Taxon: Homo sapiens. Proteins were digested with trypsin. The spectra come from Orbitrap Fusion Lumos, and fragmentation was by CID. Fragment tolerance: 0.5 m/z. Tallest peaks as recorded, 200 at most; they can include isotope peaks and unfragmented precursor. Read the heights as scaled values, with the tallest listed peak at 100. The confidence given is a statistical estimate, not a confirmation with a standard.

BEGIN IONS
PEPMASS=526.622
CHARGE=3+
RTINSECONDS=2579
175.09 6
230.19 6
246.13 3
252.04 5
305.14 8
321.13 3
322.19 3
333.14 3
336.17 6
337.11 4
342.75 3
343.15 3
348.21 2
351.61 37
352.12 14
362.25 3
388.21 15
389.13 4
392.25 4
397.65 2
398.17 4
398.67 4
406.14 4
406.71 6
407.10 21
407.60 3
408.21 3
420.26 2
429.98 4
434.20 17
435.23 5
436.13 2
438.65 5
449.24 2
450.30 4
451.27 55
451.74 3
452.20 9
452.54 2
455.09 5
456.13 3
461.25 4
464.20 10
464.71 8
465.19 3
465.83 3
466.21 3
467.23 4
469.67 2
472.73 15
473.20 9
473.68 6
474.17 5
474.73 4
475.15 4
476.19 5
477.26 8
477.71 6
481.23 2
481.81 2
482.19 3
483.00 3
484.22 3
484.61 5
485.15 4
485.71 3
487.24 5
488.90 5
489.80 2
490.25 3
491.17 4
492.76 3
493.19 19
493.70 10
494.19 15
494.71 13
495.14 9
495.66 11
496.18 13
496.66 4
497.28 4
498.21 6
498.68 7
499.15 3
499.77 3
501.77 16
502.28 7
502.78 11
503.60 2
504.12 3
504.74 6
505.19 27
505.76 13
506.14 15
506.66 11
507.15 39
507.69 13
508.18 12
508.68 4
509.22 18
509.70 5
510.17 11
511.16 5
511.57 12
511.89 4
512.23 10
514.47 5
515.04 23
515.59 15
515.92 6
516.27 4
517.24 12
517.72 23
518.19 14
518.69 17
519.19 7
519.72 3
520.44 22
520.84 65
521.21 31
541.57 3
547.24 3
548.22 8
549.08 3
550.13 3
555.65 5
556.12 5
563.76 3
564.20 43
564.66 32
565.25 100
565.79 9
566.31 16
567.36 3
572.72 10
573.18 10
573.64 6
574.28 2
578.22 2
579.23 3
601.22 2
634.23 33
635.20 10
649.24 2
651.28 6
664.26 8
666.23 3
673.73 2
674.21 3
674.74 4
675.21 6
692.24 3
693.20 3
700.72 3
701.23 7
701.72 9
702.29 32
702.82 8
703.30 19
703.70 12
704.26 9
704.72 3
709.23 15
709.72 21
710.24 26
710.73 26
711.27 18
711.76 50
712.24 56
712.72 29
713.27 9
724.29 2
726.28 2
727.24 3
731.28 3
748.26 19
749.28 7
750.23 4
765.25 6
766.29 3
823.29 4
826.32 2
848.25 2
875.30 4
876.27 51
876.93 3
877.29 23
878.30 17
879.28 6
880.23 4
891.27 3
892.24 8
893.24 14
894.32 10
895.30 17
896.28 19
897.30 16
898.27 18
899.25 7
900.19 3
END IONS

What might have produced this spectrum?
[TMTpro]-EAENQHNK[TMTpro] [firm]

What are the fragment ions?
451.27 is y1, 565.25 is y2, 702.29 is y3, 351.61 is y3^2, 472.73 is y5^2, 572.72 is y7^2, 434.20 is b1, 505.19 is b2, 634.23 is b3, 748.26 is b4, 876.27 is b5, 507.15 is b6^2, 564.20 is b7^2, 548.22 is y2-NH3, 520.84 is parent-H2O^3, 435.23 is b1 iso1, 549.08 is y2-NH3 iso1, 635.20 is b3 iso1, 749.28 is b4 iso1